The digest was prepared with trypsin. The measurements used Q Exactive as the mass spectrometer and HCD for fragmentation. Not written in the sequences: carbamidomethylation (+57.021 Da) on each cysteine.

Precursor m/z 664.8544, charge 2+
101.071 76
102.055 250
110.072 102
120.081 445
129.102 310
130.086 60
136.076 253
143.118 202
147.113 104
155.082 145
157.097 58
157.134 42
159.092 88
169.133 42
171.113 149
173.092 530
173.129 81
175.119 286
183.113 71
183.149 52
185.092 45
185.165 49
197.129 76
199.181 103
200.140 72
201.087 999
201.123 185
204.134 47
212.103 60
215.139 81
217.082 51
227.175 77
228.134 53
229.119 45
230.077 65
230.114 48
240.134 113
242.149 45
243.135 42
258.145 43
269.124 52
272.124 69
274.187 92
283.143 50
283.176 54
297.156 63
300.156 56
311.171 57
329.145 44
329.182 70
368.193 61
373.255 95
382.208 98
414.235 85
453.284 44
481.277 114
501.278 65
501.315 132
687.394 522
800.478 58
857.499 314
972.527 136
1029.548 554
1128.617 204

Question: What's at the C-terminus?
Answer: Arginine (R).

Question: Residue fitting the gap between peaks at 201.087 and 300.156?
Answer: A gap of 99.069 fits valine (V), residue mass 99.068.

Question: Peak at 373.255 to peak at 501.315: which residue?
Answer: A gap of 128.060 fits glutamine (Q), residue mass 128.059.

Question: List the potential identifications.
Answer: AEVGDGIWQVVR (99%)

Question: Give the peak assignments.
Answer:
| m/z | ion |
|---|---|
| 201.087 | b(2) |
| 1029.548 | y(9) |
| 173.092 | a(2) |
| 687.394 | y(5) |
| 857.499 | y(7) |
| 129.102 | internal-VG-CO |
| 175.119 | y(1) |
| 102.055 | Imm-E |
| 1128.617 | y(10) |
| 143.118 | internal-GI-CO |
| 201.123 | internal-EV-CO |
| 171.113 | internal-GI |
| 972.527 | y(8) |
| 501.315 | y(4) |
| 373.255 | y(3) |
| 274.187 | y(2) |
| 159.092 | Imm-W |
| 101.071 | Imm-Q |
| 200.140 | internal-QV-CO |
| 272.124 | internal-VGD |
| 230.077 | internal-GDG |
| 157.097 | internal-VG |
| 800.478 | y(6) |
| 300.156 | b(3) |
| 228.134 | internal-QV |
| 229.119 | internal-EV |
| 329.145 | internal-VGDG |

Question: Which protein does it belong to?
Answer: Methyl-coenzyme M reductase subunit alpha (mcrA, O27232, Methanothermobacter thermautotrophicus), residues 198 to 209.